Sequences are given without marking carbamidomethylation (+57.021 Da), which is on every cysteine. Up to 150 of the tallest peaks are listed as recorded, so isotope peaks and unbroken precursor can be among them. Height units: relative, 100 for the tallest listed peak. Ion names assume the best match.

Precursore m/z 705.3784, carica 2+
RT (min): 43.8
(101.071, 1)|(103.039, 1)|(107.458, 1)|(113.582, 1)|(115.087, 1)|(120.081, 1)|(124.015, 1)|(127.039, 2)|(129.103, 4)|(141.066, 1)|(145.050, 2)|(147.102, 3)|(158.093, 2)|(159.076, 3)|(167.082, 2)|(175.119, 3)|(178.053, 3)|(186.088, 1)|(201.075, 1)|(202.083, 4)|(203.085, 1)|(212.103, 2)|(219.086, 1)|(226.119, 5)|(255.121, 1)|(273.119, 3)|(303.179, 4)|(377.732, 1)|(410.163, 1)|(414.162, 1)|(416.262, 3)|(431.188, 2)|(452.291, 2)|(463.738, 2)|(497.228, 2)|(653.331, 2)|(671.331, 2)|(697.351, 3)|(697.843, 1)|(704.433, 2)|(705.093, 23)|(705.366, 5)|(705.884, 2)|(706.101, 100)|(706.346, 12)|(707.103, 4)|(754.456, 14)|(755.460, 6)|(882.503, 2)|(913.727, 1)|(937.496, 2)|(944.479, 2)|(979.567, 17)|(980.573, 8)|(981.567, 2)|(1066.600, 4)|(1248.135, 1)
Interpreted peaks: y9 979.567, y7 754.456, y9+i 980.573, y7+i 755.460, internal PQ 226.119, y3 303.179, internal NS 202.083, y10 1066.600, y1 175.119, b2 159.076, internal SAN 273.119, y4 416.262, b5 431.188, b3-H2O 212.103, y9+2i 981.567, y1-NH3 158.093, y7²⁺ 377.732, immonium Q 101.071, b2-H2O 141.066, internal AN 186.088, b5-NH3 414.162, internal NS+i 203.085
Peptide matches:
1. ASANSPQPQLLGAR, probability 0.99
Formula: C59H100N20O20 | Explained intensity: 31% | Bond coverage: 7 of 13 | Protein: Uncharacterized protein (CHLRE_10g430700v5, A0A2K3D9U8) | Protein positions: 902-915 | Order taken from the database: A1-S2, A3-N4, P6-Q7, P8-L10, G12-A13

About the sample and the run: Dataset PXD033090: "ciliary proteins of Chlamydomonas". Species: Chlamydomonas reinhardtii. Recorded for this sample: strain: 21gr (CC-1690, mt+); genotype: wild type; material: cilia. Proteolytic enzyme: trypsin. Peptides were fragmented with HCD and the spectra were recorded on Q Exactive HF.